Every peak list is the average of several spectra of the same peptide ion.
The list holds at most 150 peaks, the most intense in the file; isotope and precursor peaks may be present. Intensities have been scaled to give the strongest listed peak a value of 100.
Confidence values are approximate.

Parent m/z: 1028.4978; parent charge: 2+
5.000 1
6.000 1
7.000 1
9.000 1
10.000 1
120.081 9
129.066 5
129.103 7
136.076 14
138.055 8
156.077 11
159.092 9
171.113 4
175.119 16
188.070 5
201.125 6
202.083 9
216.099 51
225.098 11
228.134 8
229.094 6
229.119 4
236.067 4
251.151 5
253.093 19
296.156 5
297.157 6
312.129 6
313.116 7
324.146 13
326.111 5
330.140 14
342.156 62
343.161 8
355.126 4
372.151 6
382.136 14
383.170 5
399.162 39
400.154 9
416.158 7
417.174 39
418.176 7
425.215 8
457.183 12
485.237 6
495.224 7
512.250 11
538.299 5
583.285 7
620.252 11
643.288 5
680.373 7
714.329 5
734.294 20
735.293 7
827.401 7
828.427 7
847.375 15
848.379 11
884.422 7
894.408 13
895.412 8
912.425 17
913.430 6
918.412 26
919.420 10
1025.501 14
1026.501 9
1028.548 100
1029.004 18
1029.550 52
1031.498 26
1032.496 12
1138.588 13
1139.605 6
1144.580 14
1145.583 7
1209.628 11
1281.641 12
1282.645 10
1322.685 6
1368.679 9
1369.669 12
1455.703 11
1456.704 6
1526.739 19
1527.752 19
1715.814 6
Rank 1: TNNSIASSHILALNYDHW
Confidence: 99%
Modified residues: none; Elemental formula: C91H134N26O29; Calculated mass: 2054.9810 Da; Bonds covered: 15 of 17; Protein's organism: Escherichia coli
Fragment annotation: {"136.076": "Imm-Y", "159.092": "Imm-W", "201.125": "SI internal", "202.083": "NS internal", "216.099": "b2", "225.098": "SH internal", "228.134": "LN internal", "229.094": "NN internal", "251.151": "HI internal", "253.093": "DH internal", "312.129": "b3-H2O", "313.116": "b3-NH3", "324.146": "y2-H2O", "330.140": "b3", "342.156": "y2", "343.161": "y2 iso1", "383.170": "ASSH internal", "399.162": "b4-H2O", "416.158": "YDH internal", "417.174": "b4", "418.176": "b4 iso1", "425.215": "SSHI internal", "457.183": "y3", "512.250": "b5-H2O", "583.285": "b6-H2O", "620.252": "y4", "734.294": "y5", "735.293": "y5 iso1", "847.375": "y6", "848.379": "y6 iso1", "884.422": "a9", "894.408": "b9-H2O", "895.412": "b9-H2O iso1", "912.425": "b9", "913.430": "b9 iso1", "918.412": "y7", "919.420": "y7 iso1", "1025.501": "b10", "1026.501": "b10 iso1", "1031.498": "y8", "1032.496": "y8 iso1", "1138.588": "b11", "1139.605": "b11 iso1", "1144.580": "y9", "1145.583": "y9 iso1", "1209.628": "b12", "1281.641": "y10", "1282.645": "y10 iso1", "1368.679": "y11", "1369.669": "y11 iso1", "1455.703": "y12", "1456.704": "y12 iso1", "1526.739": "y13", "1527.752": "y13 iso1"}

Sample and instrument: Source species: Escherichia coli. The spectra were recorded with HCD fragmentation.